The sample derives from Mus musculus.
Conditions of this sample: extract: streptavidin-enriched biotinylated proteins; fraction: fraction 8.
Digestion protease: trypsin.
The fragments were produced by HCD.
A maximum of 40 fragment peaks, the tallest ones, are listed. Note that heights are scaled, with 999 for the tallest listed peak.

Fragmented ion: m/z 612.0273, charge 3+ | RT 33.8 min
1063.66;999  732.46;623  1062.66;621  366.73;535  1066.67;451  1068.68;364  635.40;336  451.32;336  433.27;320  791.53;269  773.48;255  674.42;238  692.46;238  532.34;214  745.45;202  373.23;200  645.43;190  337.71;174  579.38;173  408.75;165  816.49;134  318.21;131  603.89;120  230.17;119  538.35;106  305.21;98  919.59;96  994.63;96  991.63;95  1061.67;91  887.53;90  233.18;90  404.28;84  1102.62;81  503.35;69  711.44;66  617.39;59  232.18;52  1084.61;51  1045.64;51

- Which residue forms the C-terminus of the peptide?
  Lysine (K).

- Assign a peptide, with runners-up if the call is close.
  1. (tmtpro)-VVNGAAASQPPSK(tmtpro) | confident

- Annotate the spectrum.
  y1: 451.32
y2: 538.35
y3: 635.40
y3++: 318.21
y4: 732.46
y4++: 366.73
b1: 404.28
b2: 503.35
b3: 617.39
b4: 674.42
b5: 745.45
b6: 816.49
b7: 887.53
b9: 1102.62
b9-H2O: 1084.61
cleaved tag: 305.21

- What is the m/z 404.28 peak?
  The m/z 404.28 peak is b1, meaning the first residue (V), charge 1+.

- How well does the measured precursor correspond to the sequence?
  Theoretical m/z 612.0275; mass error -0.3 ppm.